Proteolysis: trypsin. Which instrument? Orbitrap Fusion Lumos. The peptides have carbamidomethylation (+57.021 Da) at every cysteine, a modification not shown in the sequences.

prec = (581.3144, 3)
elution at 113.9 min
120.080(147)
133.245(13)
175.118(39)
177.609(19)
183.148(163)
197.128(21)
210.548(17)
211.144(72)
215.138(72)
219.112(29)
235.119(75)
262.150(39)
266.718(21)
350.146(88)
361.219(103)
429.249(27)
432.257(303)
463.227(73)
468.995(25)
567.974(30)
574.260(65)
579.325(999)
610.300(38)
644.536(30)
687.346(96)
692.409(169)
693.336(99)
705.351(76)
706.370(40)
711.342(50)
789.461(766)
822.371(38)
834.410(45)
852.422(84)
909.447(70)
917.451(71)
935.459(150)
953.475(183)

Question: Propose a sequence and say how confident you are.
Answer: EIPHDLFTPIFAVSR
P(correct): 99%
Lower-ranked matches: none found

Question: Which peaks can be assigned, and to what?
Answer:
579.325: y5
789.461: y7
432.257: y4
953.475: b8
692.409: y6
183.148: internal IP-CO
935.459: b8-H2O
120.080: imm F
361.219: y3
687.346: b6-H2O
350.146: internal PHD
852.422: b7
705.351: b6
235.119: internal PH
463.227: internal IPHD
215.138: a2
211.144: internal IP
574.260: b5-H2O
711.342: internal PHDLFT
834.410: b7-H2O
262.150: y2
175.118: y1
610.300: internal PHDLF
219.112: internal FA
429.249: internal PIFA

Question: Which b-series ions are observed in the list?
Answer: b6, b7 and b8.